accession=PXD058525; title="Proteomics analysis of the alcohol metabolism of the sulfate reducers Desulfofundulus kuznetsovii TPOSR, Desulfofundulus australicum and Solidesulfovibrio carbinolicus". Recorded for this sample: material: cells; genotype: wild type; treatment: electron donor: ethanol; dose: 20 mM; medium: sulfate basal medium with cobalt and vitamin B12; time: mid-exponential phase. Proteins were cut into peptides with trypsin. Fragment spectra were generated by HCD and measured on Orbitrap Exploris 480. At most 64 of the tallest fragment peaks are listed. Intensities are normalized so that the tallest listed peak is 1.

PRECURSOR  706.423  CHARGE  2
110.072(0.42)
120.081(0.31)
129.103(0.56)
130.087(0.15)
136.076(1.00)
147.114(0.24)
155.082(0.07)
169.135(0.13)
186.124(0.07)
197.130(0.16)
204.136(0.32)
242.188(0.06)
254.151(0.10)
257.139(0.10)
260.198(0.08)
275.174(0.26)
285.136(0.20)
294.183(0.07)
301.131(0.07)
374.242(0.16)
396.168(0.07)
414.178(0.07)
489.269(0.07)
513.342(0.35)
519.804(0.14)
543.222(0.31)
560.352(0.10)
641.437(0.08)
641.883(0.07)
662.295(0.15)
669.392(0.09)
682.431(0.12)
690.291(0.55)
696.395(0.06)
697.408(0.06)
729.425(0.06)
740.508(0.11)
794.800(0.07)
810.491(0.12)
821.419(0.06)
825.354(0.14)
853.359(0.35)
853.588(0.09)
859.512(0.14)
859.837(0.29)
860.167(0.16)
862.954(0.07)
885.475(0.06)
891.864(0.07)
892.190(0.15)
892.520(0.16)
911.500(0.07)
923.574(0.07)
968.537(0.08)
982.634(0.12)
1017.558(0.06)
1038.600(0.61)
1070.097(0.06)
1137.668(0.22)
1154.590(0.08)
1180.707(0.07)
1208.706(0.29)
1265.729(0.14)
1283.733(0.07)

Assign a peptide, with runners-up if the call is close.
ALIRIDQIDVAGK
Posterior probability: 99%

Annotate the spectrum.
129.10 is y1-H2O; 130.09 is y1-NH3; 147.11 is y1; 186.12 is y2-H2O; 204.14 is y2; 275.17 is y3; 374.24 is y4; 489.27 is y5; 519.80 is b9++; 682.43 is b6; 810.49 is b7; 923.57 is b8; 1038.60 is b9; 1137.67 is b10; 1180.71 is a11; 1208.71 is b11; 1265.73 is b12